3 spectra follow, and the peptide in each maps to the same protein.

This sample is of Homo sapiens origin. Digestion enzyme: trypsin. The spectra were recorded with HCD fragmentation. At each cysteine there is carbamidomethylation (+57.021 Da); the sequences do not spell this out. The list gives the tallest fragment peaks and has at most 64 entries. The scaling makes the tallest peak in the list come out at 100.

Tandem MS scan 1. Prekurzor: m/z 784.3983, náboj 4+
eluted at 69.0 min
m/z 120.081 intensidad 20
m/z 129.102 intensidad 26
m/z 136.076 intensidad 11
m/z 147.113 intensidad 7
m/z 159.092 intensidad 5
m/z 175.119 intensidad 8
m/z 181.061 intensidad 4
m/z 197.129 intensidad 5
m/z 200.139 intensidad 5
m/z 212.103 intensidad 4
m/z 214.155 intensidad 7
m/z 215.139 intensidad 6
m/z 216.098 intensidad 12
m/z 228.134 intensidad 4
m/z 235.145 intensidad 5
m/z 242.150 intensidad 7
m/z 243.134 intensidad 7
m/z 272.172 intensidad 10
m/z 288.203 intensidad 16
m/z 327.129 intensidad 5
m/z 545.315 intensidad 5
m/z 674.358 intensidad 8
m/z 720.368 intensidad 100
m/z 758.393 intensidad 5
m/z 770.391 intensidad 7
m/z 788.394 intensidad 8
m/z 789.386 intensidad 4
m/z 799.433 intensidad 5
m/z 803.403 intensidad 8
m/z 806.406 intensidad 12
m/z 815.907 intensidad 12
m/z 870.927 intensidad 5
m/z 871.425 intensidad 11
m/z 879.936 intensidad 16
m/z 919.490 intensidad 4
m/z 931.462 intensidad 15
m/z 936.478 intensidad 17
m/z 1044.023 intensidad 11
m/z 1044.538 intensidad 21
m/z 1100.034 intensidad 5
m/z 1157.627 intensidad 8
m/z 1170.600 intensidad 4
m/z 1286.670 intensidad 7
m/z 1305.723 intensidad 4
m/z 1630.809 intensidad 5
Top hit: [Carbamyl]-LTKDFSALESQLQDTQELLQEENRQK (confidence 98%)
Peak labels:
m/z 120.081 intensidad 20 <imm. F>
m/z 129.102 intensidad 26 <a1>
m/z 136.076 intensidad 11 <?>
m/z 147.113 intensidad 7 <y1>
m/z 159.092 intensidad 5 <?>
m/z 175.119 intensidad 8 <?>
m/z 181.061 intensidad 4 <?>
m/z 197.129 intensidad 5 <?>
m/z 200.139 intensidad 5 <?>
m/z 212.103 intensidad 4 <?>
m/z 214.155 intensidad 7 <internal-QL-CO>
m/z 215.139 intensidad 6 <internal-LE-CO>
m/z 216.098 intensidad 12 <internal-SQ>
m/z 228.134 intensidad 4 <?>
m/z 235.145 intensidad 5 <?>
m/z 242.150 intensidad 7 <internal-QL>
m/z 243.134 intensidad 7 <internal-LE>
m/z 272.172 intensidad 10 <?>
m/z 288.203 intensidad 16 <?>
m/z 327.129 intensidad 5 <?>
m/z 545.315 intensidad 5 <y4>
m/z 674.358 intensidad 8 <y5>
m/z 720.368 intensidad 100 <?>
m/z 758.393 intensidad 5 <y12 2+>
m/z 770.391 intensidad 7 <?>
m/z 788.394 intensidad 8 <b7-H2O>
m/z 789.386 intensidad 4 <b7-NH3>
m/z 799.433 intensidad 5 <?>
m/z 803.403 intensidad 8 <y6>
m/z 806.406 intensidad 12 <b7>
m/z 815.907 intensidad 12 <y13 2+>
m/z 870.927 intensidad 5 <y14-H2O 2+>
m/z 871.425 intensidad 11 <y14-NH3 2+>
m/z 879.936 intensidad 16 <y14 2+>
m/z 919.490 intensidad 4 <b8>
m/z 931.462 intensidad 15 <y7>
m/z 936.478 intensidad 17 <y15 2+>
m/z 1044.023 intensidad 11 <y17 2+>
m/z 1044.538 intensidad 21 <y8>
m/z 1100.034 intensidad 5 <y18-NH3 2+>
m/z 1157.627 intensidad 8 <y9>
m/z 1170.600 intensidad 4 <?>
m/z 1286.670 intensidad 7 <y10>
m/z 1305.723 intensidad 4 <?>
m/z 1630.809 intensidad 5 <y13>

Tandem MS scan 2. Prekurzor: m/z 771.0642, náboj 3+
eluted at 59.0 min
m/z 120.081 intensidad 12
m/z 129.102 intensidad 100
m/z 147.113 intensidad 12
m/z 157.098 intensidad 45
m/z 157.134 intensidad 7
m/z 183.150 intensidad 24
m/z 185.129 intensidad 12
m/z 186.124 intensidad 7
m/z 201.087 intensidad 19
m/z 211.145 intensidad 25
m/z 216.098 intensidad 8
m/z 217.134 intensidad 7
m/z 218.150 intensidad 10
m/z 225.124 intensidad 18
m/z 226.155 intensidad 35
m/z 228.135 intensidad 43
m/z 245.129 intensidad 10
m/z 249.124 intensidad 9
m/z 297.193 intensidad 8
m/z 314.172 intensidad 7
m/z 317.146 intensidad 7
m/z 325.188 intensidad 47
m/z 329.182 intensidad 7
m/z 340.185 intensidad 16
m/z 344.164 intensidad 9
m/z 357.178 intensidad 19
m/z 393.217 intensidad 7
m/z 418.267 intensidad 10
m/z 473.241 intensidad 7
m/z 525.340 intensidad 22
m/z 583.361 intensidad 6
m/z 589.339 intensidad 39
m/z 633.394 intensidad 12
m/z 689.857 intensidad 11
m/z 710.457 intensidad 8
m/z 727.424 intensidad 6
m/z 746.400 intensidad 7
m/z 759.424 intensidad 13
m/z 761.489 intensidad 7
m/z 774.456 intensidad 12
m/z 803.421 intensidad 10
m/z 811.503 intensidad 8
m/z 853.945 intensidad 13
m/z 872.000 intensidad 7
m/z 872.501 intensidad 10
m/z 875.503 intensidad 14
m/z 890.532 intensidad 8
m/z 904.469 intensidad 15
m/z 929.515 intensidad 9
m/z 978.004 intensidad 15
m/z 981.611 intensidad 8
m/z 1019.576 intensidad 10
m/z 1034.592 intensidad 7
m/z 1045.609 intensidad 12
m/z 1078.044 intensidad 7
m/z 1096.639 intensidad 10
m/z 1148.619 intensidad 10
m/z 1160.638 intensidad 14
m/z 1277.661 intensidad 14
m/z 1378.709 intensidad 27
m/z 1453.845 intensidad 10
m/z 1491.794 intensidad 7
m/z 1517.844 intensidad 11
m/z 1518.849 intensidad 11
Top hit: [Carbamyl]-IAEFTTNLTEEEEKSKSLAK (confidence 99%)
Peak labels:
m/z 120.081 intensidad 12 <imm. F>
m/z 129.102 intensidad 100 <a1>
m/z 147.113 intensidad 12 <y1>
m/z 157.098 intensidad 45 <b1>
m/z 157.134 intensidad 7 <internal-LA-CO>
m/z 183.150 intensidad 24 <?>
m/z 185.129 intensidad 12 <internal-LA>
m/z 186.124 intensidad 7 <?>
m/z 201.087 intensidad 19 <internal-AE>
m/z 211.145 intensidad 25 <?>
m/z 216.098 intensidad 8 <internal-TN>
m/z 217.134 intensidad 7 <?>
m/z 218.150 intensidad 10 <y2>
m/z 225.124 intensidad 18 <?>
m/z 226.155 intensidad 35 <?>
m/z 228.135 intensidad 43 <b2>
m/z 245.129 intensidad 10 <?>
m/z 249.124 intensidad 9 <internal-FT>
m/z 297.193 intensidad 8 <?>
m/z 314.172 intensidad 7 <?>
m/z 317.146 intensidad 7 <internal-TTN>
m/z 325.188 intensidad 47 <?>
m/z 329.182 intensidad 7 <a3>
m/z 340.185 intensidad 16 <?>
m/z 344.164 intensidad 9 <?>
m/z 357.178 intensidad 19 <b3>
m/z 393.217 intensidad 7 <?>
m/z 418.267 intensidad 10 <y4>
m/z 473.241 intensidad 7 <?>
m/z 525.340 intensidad 22 <?>
m/z 583.361 intensidad 6 <?>
m/z 589.339 intensidad 39 <?>
m/z 633.394 intensidad 12 <y6>
m/z 689.857 intensidad 11 <y12 2+>
m/z 710.457 intensidad 8 <?>
m/z 727.424 intensidad 6 <?>
m/z 746.400 intensidad 7 <y13 2+>
m/z 759.424 intensidad 13 <?>
m/z 761.489 intensidad 7 <y7>
m/z 774.456 intensidad 12 <?>
m/z 803.421 intensidad 10 <y14 2+>
m/z 811.503 intensidad 8 <?>
m/z 853.945 intensidad 13 <y15 2+>
m/z 872.000 intensidad 7 <?>
m/z 872.501 intensidad 10 <?>
m/z 875.503 intensidad 14 <?>
m/z 890.532 intensidad 8 <y8>
m/z 904.469 intensidad 15 <y16 2+>
m/z 929.515 intensidad 9 <?>
m/z 978.004 intensidad 15 <y17 2+>
m/z 981.611 intensidad 8 <?>
m/z 1019.576 intensidad 10 <y9>
m/z 1034.592 intensidad 7 <?>
m/z 1045.609 intensidad 12 <?>
m/z 1078.044 intensidad 7 <y19 2+>
m/z 1096.639 intensidad 10 <?>
m/z 1148.619 intensidad 10 <y10>
m/z 1160.638 intensidad 14 <?>
m/z 1277.661 intensidad 14 <y11>
m/z 1378.709 intensidad 27 <y12>
m/z 1453.845 intensidad 10 <?>
m/z 1491.794 intensidad 7 <y13>
m/z 1517.844 intensidad 11 <?>
m/z 1518.849 intensidad 11 <?>

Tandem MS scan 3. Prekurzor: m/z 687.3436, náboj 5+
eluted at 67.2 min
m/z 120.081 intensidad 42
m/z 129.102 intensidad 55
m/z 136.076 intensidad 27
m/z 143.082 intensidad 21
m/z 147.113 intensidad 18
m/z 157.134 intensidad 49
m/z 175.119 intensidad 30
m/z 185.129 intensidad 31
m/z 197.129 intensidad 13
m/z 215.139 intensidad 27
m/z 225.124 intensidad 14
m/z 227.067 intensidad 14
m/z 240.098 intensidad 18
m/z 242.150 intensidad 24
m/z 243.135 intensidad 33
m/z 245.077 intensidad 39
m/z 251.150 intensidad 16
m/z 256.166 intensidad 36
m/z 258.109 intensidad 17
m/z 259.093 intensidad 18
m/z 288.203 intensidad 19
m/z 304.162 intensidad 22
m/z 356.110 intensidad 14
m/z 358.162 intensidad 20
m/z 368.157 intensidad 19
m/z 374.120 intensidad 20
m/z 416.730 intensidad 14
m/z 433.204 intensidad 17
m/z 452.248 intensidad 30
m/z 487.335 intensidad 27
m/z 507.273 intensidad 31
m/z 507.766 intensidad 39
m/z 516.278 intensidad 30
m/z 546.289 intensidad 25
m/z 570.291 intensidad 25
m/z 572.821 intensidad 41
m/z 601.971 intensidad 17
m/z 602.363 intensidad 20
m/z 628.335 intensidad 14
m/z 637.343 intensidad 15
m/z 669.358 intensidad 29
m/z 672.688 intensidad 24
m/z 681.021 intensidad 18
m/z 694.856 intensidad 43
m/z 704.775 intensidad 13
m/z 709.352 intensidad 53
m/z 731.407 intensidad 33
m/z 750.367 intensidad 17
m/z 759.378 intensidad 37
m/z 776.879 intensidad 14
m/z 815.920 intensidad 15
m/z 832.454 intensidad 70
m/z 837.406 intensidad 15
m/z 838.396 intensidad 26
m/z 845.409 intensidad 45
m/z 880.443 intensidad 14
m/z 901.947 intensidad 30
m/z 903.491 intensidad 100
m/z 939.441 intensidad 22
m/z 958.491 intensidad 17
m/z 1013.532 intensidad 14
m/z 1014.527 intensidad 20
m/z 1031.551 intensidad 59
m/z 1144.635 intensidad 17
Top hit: ALEQQVEEM[Oxidation]KTQLEELEDELQATEDAKLR (confidence 99%)
Peak labels:
m/z 120.081 intensidad 42 <?>
m/z 129.102 intensidad 55 <?>
m/z 136.076 intensidad 27 <?>
m/z 143.082 intensidad 21 <?>
m/z 147.113 intensidad 18 <?>
m/z 157.134 intensidad 49 <a2>
m/z 175.119 intensidad 30 <y1>
m/z 185.129 intensidad 31 <b2>
m/z 197.129 intensidad 13 <?>
m/z 215.139 intensidad 27 <internal-LE-CO>
m/z 225.124 intensidad 14 <internal-LE-H2O>
m/z 227.067 intensidad 14 <internal-ED-H2O>
m/z 240.098 intensidad 18 <internal-EQ-H2O>
m/z 242.150 intensidad 24 <internal-QL>
m/z 243.135 intensidad 33 <internal-LE>
m/z 245.077 intensidad 39 <internal-ED>
m/z 251.150 intensidad 16 <?>
m/z 256.166 intensidad 36 <?>
m/z 258.109 intensidad 17 <internal-EQ>
m/z 259.093 intensidad 18 <internal-EE>
m/z 288.203 intensidad 19 <y2>
m/z 304.162 intensidad 22 <?>
m/z 356.110 intensidad 14 <internal-EDE-H2O>
m/z 358.162 intensidad 20 <internal-VEE>
m/z 368.157 intensidad 19 <?>
m/z 374.120 intensidad 20 <internal-EDE>
m/z 416.730 intensidad 14 <y7 2+>
m/z 433.204 intensidad 17 <?>
m/z 452.248 intensidad 30 <y8 2+>
m/z 487.335 intensidad 27 <y4>
m/z 507.273 intensidad 31 <y9-H2O 2+>
m/z 507.766 intensidad 39 <y9-NH3 2+>
m/z 516.278 intensidad 30 <y9 2+>
m/z 546.289 intensidad 25 <?>
m/z 570.291 intensidad 25 <b5>
m/z 572.821 intensidad 41 <y10 2+>
m/z 601.971 intensidad 17 <?>
m/z 602.363 intensidad 20 <y5>
m/z 628.335 intensidad 14 <y11-H2O 2+>
m/z 637.343 intensidad 15 <y11 2+>
m/z 669.358 intensidad 29 <b6>
m/z 672.688 intensidad 24 <?>
m/z 681.021 intensidad 18 <?>
m/z 694.856 intensidad 43 <y12 2+>
m/z 704.775 intensidad 13 <?>
m/z 709.352 intensidad 53 <?>
m/z 731.407 intensidad 33 <y6>
m/z 750.367 intensidad 17 <y13-H2O 2+>
m/z 759.378 intensidad 37 <y13 2+>
m/z 776.879 intensidad 14 <?>
m/z 815.920 intensidad 15 <y14 2+>
m/z 832.454 intensidad 70 <y7>
m/z 837.406 intensidad 15 <b14 2+>
m/z 838.396 intensidad 26 <?>
m/z 845.409 intensidad 45 <?>
m/z 880.443 intensidad 14 <y15 2+>
m/z 901.947 intensidad 30 <?>
m/z 903.491 intensidad 100 <y8>
m/z 939.441 intensidad 22 <?>
m/z 958.491 intensidad 17 <?>
m/z 1013.532 intensidad 14 <y9-H2O>
m/z 1014.527 intensidad 20 <y9-NH3>
m/z 1031.551 intensidad 59 <y9>
m/z 1144.635 intensidad 17 <y10>

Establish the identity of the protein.
Myosin-9 (MYH9, P35579).